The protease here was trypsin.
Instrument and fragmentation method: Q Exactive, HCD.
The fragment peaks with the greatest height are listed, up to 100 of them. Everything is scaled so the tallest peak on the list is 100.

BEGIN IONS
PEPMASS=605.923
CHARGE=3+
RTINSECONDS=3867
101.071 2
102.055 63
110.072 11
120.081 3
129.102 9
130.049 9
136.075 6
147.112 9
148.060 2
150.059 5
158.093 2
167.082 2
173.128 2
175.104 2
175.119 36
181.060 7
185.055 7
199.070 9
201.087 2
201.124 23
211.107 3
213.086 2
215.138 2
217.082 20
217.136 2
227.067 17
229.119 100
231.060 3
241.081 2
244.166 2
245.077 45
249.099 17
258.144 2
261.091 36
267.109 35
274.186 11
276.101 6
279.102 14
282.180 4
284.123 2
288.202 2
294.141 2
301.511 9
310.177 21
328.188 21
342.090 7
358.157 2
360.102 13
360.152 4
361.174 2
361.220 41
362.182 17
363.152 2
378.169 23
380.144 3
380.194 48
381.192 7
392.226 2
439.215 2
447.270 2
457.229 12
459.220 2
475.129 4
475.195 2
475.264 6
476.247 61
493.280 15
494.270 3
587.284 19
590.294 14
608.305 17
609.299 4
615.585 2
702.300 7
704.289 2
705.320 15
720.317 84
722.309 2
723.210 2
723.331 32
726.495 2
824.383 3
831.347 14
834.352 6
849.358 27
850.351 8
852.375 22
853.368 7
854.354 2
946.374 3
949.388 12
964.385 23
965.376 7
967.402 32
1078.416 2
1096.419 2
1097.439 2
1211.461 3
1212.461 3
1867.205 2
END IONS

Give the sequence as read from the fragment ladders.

Precursor at m/z 605.923 and 3+, hence neutral mass 1814.747 Da.

y series, reading in from the C-terminus, initial value water plus a proton (19.018):
y1 175.119: +156.101 = R
y2 274.186: +99.067 = V
y3 361.220: +87.034 = S
y4 476.247: +115.027 = D
y6 720.317: +244.070 = a gap consistent with D + E, or M(+15.99) + P
y7 849.358: +129.041 = E
y8 964.385: +115.027 = D
MH+ exceeds the last y ion by 851.37, corresponding to unidentified residues

b series, N-terminal end first, starting from the mass of a proton (1.007):
b2 267.109: +266.102 = a gap consistent with E + H
b3 380.194: +113.085 = L/I
b4 493.280: +113.086 = L/I
b5 608.305: +115.025 = D
b6 723.331: +115.026 = D
b7 852.375: +129.044 = E
b8 967.402: +115.027 = D
b10 1211.461: +244.059 = a gap consistent with D + E

Given the precursor mass, the b ion at 1211.461 and the y ion at 720.317 break bonds that are 115.02 apart: D
Given the precursor mass, the b ion at 1211.461 and the y ion at 476.247 break bonds that are 129.05 apart: E

The steps fix (266.102 Da)LLDDEDEDEDSVR, where a mass stands for residues that they leave open. I and L are not distinguished.

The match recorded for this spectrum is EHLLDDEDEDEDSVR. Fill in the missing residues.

EH accounts for the 266.102 gap (calc. 266.102).
The whole peptide comes to 1814.744 Da, against 1814.747 measured.

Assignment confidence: confident
What each peak is:
int LD: 229.12
y6: 720.32
a1: 102.06
y4: 476.25
b3: 380.19
int DE: 245.08
y3: 361.22
y1: 175.12
b2: 267.11
b8: 967.40
b6: 723.33
y7: 849.36
int LD-CO: 201.12
y8: 964.39
b7: 852.38
int DE-CO: 217.08
y5-H2O: 587.28
b3-H2O: 362.18
b2-H2O: 249.10
b5: 608.31
int DE-H2O: 227.07
b4: 493.28
b6-H2O: 705.32
b5-H2O: 590.29
y7-H2O: 831.35
int DDE: 360.10
b8-H2O: 949.39
int LLDD: 457.23
imm H: 110.07
y2: 274.19
y6-H2O: 702.30
b4-H2O: 475.26
int DDED: 475.13
a7: 824.38
int DD: 231.06
y8-H2O: 946.37
b10 iso1: 1212.46
b10: 1211.46
y1-NH3: 158.09
y4-NH3: 459.22
b8-H2O 2+: 475.20
y5-H2O 2+: 294.14